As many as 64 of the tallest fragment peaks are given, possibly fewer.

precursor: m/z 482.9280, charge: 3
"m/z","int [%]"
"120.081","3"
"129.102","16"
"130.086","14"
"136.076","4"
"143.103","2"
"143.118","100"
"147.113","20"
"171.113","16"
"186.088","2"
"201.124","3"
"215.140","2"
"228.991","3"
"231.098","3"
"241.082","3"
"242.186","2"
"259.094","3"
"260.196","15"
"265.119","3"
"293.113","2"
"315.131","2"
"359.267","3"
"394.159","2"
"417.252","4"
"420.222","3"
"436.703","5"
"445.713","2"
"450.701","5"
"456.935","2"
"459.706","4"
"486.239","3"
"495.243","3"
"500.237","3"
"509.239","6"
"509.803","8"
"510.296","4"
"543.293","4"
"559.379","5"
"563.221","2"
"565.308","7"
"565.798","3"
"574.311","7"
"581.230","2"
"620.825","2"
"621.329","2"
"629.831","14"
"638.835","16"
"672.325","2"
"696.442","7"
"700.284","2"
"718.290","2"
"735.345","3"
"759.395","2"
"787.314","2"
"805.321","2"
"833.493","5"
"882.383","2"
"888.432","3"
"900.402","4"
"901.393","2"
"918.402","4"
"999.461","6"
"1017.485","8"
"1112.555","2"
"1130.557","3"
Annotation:
  143.118 a(2)
  147.113 y(1)
  171.113 b(2)
  638.835 y(11)++
  129.102 y(1)-H2O
  260.196 y(2)
  130.086 y(1)-NH3
  629.831 y(11)-H2O++
  565.308 y(10)-H2O++
  574.311 y(10)++
  696.442 y(6)
  833.493 y(7)
  559.379 y(5)
  417.252 y(7)++
  259.094 int EE
  359.267 y(3)
  241.082 int EE-H2O
  565.798 y(10)-NH3++
  231.098 int EE-CO
  201.124 int SL
  186.088 int GQ
  242.186 y(2)-H2O
  315.131 int EGQ
Assignment: GIEEGQHHSLVLK
Conf.: confident, 99%
Next best: -
Chemical formula: C63H103N19O20 | Intensity explained: 67% | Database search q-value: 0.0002

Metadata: The sample: organism: Metallosphaera javensis; material: whole cells; treatment: none (host monoculture). Proteins were proteolysed with trypsin. MS2 spectra: HCD, acquired on Orbitrap Exploris 480.